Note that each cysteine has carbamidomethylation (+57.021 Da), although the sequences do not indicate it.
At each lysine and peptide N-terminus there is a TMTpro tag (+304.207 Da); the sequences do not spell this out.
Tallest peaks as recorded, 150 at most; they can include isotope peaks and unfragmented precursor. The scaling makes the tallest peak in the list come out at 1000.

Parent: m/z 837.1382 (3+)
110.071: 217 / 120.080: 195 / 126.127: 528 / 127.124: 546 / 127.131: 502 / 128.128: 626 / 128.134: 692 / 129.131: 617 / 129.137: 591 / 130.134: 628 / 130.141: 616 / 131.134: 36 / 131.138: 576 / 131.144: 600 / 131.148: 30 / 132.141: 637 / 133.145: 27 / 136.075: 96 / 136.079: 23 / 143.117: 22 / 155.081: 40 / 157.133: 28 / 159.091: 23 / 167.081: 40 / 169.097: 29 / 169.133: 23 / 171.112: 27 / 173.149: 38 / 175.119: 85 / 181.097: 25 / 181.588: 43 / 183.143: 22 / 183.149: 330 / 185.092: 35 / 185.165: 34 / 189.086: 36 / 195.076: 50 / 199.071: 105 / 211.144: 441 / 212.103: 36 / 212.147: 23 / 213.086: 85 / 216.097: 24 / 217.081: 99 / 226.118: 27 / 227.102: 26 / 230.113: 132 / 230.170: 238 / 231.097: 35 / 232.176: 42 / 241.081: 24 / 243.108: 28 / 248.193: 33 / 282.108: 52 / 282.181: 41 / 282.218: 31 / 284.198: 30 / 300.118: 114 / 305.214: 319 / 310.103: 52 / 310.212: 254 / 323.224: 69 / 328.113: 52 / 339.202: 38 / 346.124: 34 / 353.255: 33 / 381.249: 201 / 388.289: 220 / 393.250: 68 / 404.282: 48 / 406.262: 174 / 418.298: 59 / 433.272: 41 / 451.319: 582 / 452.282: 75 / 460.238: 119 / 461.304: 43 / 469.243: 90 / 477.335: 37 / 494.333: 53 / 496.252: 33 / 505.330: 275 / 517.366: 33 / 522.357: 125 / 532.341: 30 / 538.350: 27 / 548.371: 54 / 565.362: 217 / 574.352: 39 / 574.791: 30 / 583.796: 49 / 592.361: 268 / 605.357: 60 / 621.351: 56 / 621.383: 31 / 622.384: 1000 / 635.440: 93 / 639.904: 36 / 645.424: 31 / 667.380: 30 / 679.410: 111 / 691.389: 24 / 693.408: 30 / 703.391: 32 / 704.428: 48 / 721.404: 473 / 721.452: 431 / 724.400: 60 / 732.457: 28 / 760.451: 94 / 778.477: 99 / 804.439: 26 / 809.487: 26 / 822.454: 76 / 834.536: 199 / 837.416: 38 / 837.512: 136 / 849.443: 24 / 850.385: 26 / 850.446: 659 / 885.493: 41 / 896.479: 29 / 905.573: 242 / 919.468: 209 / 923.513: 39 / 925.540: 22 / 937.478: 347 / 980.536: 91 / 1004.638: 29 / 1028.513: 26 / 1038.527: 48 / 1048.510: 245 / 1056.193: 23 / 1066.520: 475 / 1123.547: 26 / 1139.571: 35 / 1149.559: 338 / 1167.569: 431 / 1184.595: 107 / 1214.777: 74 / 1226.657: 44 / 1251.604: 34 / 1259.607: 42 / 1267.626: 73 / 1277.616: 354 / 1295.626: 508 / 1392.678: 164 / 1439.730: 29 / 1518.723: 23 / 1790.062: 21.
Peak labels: y1 (451.319), y2 (565.362), y3 (622.384), y4 (721.452), y5 (834.536), y6 (905.573), y7 (1004.638), y9 (1214.777), b1 (406.262), b2 (505.330), b3 (592.361), b4 (721.404), b5 (850.446), b6 (937.478), b7 (1066.520), b8 (1167.569), b9 (1295.626), b10 (1392.678), y3-NH3 (605.357), y4-NH3 (704.428), b3-H2O (574.352), b4-H2O (703.391), b6-H2O (919.468), b7-H2O (1048.510), b8-H2O (1149.559), b9-H2O (1277.616), a2 (477.335), a4 (693.408), a5 (822.454), a7 (1038.527), a8 (1139.571), a9 (1267.626), int. VA-CO (143.117), int. VA (171.112), int. PL-CO (183.149), int. SE-CO (189.086), int. SE-H2O (199.071), int. PL (211.144), int. TQ-H2O (212.103), int. ET-H2O (213.086), int. SE (217.081), int. QP (226.118), int. TQ (230.113), int. ET (231.097), int. LVA (284.198), int. PLV (310.212), int. SEE-H2O (328.113), int. QPL (339.202), int. SEE (346.124), int. PLVA (381.249), int. PLVAL (494.333), intact tag (305.214), reporter ion (126.127), reporter ion (127.124), reporter ion (127.131), reporter ion (128.128), reporter ion (128.134), reporter ion (129.131), reporter ion (129.137), reporter ion (130.134), reporter ion (130.141), reporter ion (131.134), reporter ion (131.138), reporter ion (131.144), reporter ion (131.148), reporter ion (132.141), reporter ion (133.145), int. PL isotope (212.147)
Match: TVSEESETQPLVALVGNK (prob. 99%)
Mods: only the fixed ones
Mass error: -0.2 ppm
Cleavages seen: 17 of 17
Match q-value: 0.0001
Neutral mass: 2508.393 Da
Probably mixed in: LVQDYGLESEVAQHLAK/3 at m/z 836.80, with b2 (517.366), y2 (522.357), y3 (635.440), b3 (645.424), b4 (760.451), b5 (923.513), b6 (980.536)

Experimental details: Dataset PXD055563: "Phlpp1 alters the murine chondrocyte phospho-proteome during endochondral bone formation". The sample comes from Mus musculus. The sample: material: chondrocytes; extract: total protein (unenriched); fraction: 04. Digestion enzyme: trypsin. Measured on Orbitrap Fusion Lumos.